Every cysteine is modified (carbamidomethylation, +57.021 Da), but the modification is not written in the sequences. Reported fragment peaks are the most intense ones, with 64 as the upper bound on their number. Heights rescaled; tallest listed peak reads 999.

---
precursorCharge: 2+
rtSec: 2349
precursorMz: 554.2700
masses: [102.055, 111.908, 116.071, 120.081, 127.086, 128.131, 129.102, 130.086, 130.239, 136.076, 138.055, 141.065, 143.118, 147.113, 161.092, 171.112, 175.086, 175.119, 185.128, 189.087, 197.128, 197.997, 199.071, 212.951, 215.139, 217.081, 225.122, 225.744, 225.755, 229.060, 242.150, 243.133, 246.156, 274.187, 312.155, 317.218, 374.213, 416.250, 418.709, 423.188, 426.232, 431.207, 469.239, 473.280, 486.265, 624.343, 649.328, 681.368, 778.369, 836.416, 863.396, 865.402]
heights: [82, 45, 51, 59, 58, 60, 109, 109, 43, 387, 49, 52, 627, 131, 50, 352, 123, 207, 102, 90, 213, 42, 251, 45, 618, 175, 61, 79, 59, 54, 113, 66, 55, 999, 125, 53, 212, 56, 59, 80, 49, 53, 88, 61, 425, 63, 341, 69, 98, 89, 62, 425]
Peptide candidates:
1) ELSEYPDVR [99%]
Modifications: none
Chemical formula: C48H74N12O18
Theoretical neutral mass: 1106.5244 Da
Error: +0.9 ppm
Precursor neutral mass: 1106.525 Da
Residues whose order the peaks leave open: E1-L2, P6-D7
Assigned peaks: 175.119 [y1] | 274.187 [y2] | 486.265 [y4] | 649.328 [y5] | 778.369 [y6] | 865.402 [y7] | 243.133 [b2] | 469.239 [y4-NH3] | 225.122 [b2-H2O] | 312.155 [b3-H2O] | 102.055 [a1] | 215.139 [a2] | 189.087 [int. SE-CO] | 199.071 [int. SE-H2O] | 217.081 [int. SE] | 136.076 [imm Y]

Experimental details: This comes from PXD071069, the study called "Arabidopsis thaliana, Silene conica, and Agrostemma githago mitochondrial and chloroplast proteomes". Recorded for this sample: organism: Arabidopsis thaliana; strain: Col-0; material: purified chloroplasts from rosette leaves; time: about 9 weeks after sowing; medium: potting mix, short day (10 h light); extract: PreOmics iST lysis, S-trap tryptic digest. Digestion enzyme: trypsin. Peptides were fragmented with HCD and the spectra were recorded on Q Exactive HF.